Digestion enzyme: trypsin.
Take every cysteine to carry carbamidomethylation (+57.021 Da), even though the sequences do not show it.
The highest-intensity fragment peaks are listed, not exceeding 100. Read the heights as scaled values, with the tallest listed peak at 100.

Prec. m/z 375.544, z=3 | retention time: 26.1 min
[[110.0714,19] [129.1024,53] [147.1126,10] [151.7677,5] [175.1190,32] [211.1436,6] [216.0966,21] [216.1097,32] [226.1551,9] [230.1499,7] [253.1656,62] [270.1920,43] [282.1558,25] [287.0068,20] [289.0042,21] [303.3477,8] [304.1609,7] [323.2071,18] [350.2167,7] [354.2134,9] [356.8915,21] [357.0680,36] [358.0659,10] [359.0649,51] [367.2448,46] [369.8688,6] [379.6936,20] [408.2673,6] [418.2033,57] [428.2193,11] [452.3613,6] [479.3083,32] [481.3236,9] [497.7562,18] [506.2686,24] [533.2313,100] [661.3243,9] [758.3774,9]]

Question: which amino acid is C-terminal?
Arginine [R].

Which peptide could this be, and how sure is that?
IRPPKDNER (high, 99%)

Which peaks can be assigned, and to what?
{"175.1190": "y1", "226.1551": "int PK", "253.1656": "b2-NH3", "270.1920": "b2", "304.1609": "y2", "323.2071": "int PPK", "350.2167": "b3-NH3", "354.2134": "b6^2+", "367.2448": "b3", "369.8688": "p-NH3^3+", "379.6936": "y6^2+", "418.2033": "y3", "428.2193": "y7^2+", "479.3083": "int RPPK", "497.7562": "y8-NH3^2+", "506.2686": "y8^2+", "533.2313": "y4", "661.3243": "y5", "758.3774": "y6"}

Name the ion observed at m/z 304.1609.
The peak at m/z 304.1609 comes from y2, that is, the last 2 residues (ER), charge 1+.

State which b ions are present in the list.
b2, b3 and b6.

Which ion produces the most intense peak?
Assignment for m/z 533.2313: y4, i.e. the last 4 residues (DNER), charge 1+.